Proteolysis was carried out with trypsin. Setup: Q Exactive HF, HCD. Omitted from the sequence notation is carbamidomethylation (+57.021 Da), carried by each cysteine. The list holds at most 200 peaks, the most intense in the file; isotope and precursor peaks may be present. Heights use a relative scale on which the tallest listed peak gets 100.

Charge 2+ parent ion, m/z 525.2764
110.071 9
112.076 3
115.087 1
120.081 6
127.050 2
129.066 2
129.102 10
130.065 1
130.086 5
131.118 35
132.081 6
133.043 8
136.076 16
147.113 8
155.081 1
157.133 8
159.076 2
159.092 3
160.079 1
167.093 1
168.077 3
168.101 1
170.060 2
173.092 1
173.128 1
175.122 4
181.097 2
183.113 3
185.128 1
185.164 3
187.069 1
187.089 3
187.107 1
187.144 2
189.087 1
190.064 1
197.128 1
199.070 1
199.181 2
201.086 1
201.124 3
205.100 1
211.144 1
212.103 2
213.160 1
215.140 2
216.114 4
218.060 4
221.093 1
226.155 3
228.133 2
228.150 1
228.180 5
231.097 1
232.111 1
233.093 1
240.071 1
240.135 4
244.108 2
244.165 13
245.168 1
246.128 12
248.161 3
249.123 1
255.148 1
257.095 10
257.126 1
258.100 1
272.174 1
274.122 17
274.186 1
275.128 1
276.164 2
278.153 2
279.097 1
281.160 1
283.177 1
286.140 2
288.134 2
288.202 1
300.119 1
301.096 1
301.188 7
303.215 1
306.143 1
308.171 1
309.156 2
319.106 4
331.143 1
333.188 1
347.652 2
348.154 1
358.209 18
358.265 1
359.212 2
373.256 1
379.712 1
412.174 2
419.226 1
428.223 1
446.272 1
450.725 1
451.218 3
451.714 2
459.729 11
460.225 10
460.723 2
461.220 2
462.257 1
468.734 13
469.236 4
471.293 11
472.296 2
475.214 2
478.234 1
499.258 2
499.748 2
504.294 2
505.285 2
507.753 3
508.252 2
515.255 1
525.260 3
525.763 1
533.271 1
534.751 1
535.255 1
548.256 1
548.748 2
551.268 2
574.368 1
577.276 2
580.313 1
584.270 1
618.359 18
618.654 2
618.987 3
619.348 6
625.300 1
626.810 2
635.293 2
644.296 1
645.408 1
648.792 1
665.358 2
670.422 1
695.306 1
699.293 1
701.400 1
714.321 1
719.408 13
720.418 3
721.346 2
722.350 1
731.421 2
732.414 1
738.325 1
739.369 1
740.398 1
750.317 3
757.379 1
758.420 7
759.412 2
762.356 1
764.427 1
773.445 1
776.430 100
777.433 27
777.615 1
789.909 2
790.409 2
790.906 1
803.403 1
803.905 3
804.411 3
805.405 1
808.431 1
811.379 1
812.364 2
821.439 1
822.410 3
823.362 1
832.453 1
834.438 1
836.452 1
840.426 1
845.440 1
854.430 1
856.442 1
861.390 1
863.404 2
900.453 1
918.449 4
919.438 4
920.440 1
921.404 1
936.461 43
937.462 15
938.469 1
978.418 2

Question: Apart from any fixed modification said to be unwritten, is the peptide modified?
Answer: No, none to report.

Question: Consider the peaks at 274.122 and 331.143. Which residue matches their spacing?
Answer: For a gap of 57.021, the match is glycine (G), with residue mass 57.021.

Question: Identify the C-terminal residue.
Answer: K, that is, lysine.

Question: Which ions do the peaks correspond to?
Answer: 147.11 (y1) | 244.17 (y2) | 301.19 (y3) | 358.21 (y4) | 471.29 (y5) | 618.36 (y6) | 719.41 (y7) | 776.43 (y8) | 936.46 (y9) | 468.73 (y9 2+) | 274.12 (b2) | 331.14 (b3) | 129.10 (y1-H2O) | 130.09 (y1-NH3) | 226.16 (y2-H2O) | 283.18 (y3-H2O) | 701.40 (y7-H2O) | 758.42 (y8-H2O) | 379.71 (y8-H2O 2+) | 918.45 (y9-H2O) | 919.44 (y9-NH3) | 459.73 (y9-H2O 2+) | 246.13 (a2) | 155.08 (internal GP) | 159.08 (internal GT) | 190.06 (internal CG-CO) | 212.10 (internal GGP) | 218.06 (internal CG) | 228.13 (internal LGG) | 249.12 (internal TF) | 288.13 (internal GTF-H2O) | 301.10 (internal CGT-H2O) | 306.14 (internal GTF) | 319.11 (internal CGT) | 419.23 (internal GTFL) | 120.08 (F immonium) | 133.04 (C(cam) immonium) | 245.17 (y2 13C) | 275.13 (b2 13C) | 359.21 (y4 13C) | 469.24 (y9 2+ 13C) | 472.30 (y5 13C) | 720.42 (y7 13C) | 777.43 (y8 13C) | 920.44 (y9-NH3 13C) | 937.46 (y9 13C) | 938.47 (y9 13C2)

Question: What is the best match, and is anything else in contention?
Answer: LCGTFLGGPK
Assignment confidence: 99%

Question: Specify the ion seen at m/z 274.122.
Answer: m/z 274.122 is identified as b2, representing the first 2 residues (LC), charge 1+.

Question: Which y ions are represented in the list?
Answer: y1, y2, y3, y4, y5, y6, y7, y8 and y9.

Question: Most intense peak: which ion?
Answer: The annotation at m/z 776.430 is y8, which stands for the last 8 residues (GTFLGGPK), charge 1+.